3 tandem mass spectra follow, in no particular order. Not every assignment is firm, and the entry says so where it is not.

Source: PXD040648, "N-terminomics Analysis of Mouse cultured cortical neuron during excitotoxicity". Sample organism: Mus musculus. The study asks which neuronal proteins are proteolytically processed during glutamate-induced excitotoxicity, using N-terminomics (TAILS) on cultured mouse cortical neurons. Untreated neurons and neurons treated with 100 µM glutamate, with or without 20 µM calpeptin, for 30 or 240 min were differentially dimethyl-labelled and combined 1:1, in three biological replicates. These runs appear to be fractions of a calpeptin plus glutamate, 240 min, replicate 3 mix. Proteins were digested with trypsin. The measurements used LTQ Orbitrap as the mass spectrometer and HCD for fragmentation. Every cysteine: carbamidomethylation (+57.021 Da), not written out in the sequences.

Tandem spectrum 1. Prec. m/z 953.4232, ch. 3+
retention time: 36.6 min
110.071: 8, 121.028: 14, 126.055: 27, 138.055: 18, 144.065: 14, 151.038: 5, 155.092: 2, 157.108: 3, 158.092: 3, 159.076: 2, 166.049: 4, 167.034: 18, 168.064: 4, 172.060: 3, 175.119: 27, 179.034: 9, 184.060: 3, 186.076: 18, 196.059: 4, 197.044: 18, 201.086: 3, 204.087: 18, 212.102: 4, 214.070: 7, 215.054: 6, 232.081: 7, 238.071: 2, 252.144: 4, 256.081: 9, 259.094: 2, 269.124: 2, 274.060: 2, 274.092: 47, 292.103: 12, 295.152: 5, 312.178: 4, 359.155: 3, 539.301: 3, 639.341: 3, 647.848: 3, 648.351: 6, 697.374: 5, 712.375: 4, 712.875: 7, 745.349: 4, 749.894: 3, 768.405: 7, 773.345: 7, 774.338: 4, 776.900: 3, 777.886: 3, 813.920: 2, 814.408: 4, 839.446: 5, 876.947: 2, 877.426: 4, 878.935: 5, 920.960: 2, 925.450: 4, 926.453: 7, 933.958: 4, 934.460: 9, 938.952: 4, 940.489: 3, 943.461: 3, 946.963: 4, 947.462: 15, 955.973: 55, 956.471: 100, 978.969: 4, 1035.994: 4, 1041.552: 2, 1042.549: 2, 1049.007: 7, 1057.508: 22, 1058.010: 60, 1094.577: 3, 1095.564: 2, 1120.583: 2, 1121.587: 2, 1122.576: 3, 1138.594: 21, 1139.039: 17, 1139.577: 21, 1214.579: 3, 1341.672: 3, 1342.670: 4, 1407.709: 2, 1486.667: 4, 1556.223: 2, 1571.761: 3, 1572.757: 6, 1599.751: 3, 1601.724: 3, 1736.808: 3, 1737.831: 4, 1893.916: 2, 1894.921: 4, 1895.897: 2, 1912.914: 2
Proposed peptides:
* ASAEEERPTTAAGTNLHR plus O-linked sugar of composition HexNAc1Hex1NeuAc2 (+947.323 Da), site not determined - 0.90
Explained peaks: 175.119 -> y1, 312.178 -> y2, 539.301 -> y4, 697.374 -> y6, 768.405 -> y7, 839.446 -> y8, 940.489 -> y9, 1041.552 -> y10, 1138.594 -> y11, 647.848 -> y12²⁺, 712.375 -> y13²⁺, 776.900 -> y14²⁺, 876.947 -> y16²⁺, 159.076 -> b2, 359.155 -> b4, 773.345 -> b7, 1214.579 -> b12, 1486.667 -> b15, 1599.751 -> b16, 1736.808 -> b17, 157.108 -> y1-H2O, 158.092 -> y1-NH3, 295.152 -> y2-NH3, 1120.583 -> y11-H2O, 1121.587 -> y11-NH3, 639.341 -> y12-NH3²⁺, 212.102 -> b3-H2O, 745.349 -> a7, 1571.761 -> a16, 138.055 -> HexNAc fragment, 144.065 -> HexNAc fragment, 168.064 -> HexNAc-2H2O, 186.076 -> HexNAc-H2O, 204.087 -> HexNAc, 274.092 -> NeuAc-H2O, 292.103 -> NeuAc, 955.973 -> Y0²⁺, 1057.508 -> Y1²⁺, 201.086 -> internal AE, 259.094 -> internal EE, 110.071 -> Imm-H, 712.875 -> y13²⁺ M+1, 956.471 -> Y0²⁺ M+1, 1042.549 -> y10 M+1, 1572.757 -> a16 M+1

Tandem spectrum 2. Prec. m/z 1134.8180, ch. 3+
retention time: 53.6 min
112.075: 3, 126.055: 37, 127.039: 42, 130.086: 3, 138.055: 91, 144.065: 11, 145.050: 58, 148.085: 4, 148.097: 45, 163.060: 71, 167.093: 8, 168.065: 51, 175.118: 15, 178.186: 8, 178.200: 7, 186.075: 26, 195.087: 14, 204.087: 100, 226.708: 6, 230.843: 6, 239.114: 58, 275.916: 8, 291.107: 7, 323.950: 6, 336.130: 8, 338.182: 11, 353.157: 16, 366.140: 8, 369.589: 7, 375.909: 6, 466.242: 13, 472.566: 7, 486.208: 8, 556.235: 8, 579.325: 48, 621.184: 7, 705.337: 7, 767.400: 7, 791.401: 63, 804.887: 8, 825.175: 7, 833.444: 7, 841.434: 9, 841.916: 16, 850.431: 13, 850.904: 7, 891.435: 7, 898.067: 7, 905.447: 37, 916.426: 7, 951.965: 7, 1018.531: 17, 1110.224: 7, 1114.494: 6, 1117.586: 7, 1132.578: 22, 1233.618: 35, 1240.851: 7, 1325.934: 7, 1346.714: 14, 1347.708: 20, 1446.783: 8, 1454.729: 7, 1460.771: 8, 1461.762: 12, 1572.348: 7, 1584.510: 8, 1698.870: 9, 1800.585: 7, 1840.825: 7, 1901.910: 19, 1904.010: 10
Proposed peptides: no peptide assigned

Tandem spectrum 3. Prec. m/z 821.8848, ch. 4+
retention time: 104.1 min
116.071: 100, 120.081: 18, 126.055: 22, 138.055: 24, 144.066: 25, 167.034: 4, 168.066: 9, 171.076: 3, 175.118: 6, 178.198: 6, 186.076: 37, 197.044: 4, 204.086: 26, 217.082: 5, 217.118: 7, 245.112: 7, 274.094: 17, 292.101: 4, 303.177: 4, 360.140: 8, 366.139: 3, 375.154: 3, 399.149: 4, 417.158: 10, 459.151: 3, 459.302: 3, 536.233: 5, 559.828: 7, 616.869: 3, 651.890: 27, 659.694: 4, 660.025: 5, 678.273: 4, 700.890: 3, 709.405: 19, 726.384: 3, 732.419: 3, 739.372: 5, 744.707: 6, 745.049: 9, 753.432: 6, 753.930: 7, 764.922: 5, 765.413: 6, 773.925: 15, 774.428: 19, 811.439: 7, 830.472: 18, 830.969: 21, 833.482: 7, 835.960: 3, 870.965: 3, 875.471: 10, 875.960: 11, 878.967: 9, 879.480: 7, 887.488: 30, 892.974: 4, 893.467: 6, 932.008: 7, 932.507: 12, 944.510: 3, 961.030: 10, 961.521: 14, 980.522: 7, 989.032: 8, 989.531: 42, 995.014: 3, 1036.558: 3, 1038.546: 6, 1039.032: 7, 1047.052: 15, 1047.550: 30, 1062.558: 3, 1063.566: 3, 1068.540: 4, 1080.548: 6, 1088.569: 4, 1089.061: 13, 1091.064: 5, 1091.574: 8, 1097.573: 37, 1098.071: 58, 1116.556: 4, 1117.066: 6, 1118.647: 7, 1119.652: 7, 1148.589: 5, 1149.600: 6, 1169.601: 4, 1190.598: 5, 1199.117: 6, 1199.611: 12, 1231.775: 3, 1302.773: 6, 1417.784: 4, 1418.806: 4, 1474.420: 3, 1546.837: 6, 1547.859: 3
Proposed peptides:
* LFALNNTTGLITVQR with an N-glycan of about 1623 Da, composition not settled, taking the precursor as the M+1 isotope peak - 0.90
Explained peaks: 175.118 -> y1, 303.177 -> y2, 700.890 -> y13²⁺, 1547.859 -> y14, 774.428 -> b7, 875.471 -> b8, 765.413 -> y14-H2O²⁺, 138.055 -> HexNAc fragment, 144.066 -> HexNAc fragment, 168.066 -> HexNAc-2H2O, 186.076 -> HexNAc-H2O, 204.086 -> HexNAc, 366.139 -> HexHexNAc, 830.969 -> Y0²⁺, 932.507 -> Y1²⁺, 120.081 -> Imm-F